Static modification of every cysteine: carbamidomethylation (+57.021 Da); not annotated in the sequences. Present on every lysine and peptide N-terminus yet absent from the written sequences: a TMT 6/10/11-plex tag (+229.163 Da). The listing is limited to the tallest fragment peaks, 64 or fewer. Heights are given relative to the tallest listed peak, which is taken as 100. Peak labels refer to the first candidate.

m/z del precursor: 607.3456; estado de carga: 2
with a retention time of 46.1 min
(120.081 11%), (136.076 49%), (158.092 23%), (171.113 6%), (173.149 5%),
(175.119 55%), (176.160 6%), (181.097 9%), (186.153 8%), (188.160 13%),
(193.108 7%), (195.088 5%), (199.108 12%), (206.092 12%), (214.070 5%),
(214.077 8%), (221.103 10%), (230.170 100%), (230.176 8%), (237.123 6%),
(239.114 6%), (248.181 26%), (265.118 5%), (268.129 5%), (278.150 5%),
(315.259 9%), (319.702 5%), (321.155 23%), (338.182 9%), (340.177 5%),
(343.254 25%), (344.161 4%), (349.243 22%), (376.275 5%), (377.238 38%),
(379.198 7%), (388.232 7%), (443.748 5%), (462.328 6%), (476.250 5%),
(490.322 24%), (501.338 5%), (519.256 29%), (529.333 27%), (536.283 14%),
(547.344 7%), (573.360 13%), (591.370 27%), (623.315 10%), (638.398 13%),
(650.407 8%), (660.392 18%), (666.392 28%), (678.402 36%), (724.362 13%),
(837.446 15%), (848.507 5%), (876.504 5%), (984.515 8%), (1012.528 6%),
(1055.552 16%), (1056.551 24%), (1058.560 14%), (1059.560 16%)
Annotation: y1+ +R at 175.119, y2+ +Y at 338.182, y4+ +PT at 536.283, y5+ +S at 623.315, y6+ +T at 724.362, y7+ +L at 837.446, b1+ +F at 377.238, b2+ +L at 490.322, b3+ +T at 591.370, b4+ +S at 678.402, b6+ +PT at 876.504, y1-NH3+ at 158.092, y2-NH3+ at 321.155, y4-NH3+ at 519.256, b3-H2O+ at 573.360, b4-H2O+ at 660.392, a1+ at 349.243, a2+ at 462.328, a4+ at 650.407, a6+ at 848.507, int PT-CO at 171.113, int PT-H2O at 181.097, int PT at 199.108, int TY-CO at 237.123, int TY at 265.118, immonium F at 120.081, immonium Y at 136.076, cleaved tag at 230.170
Leading candidate: FLTSPTYR
Match confidence: 0.99
PTMs: only the fixed ones
Precursor error: +5.0 ppm
Cleavages seen: 6 of 7
Source protein: Regulator of G-protein signaling 19 (Rgs19, Q9CX84)
Precursor neutral mass: 1212.677 Da
Residues whose order the peaks leave open: P5-T6

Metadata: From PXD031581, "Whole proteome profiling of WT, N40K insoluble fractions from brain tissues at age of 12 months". The sample was obtained from Mus musculus. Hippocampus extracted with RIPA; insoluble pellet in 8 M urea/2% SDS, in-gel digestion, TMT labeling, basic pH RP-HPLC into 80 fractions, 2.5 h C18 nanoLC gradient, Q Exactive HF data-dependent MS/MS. Recorded for this sample: run type: fraction series; material: hippocampus; time: 12 months of age; extract: RIPA-insoluble fraction (8 M urea, 2% SDS); tmt mix: wild type and N40K transgenic; fraction: 29. The enzyme used for digestion was trypsin. MS instrument: Q Exactive HF | fragmentation: HCD.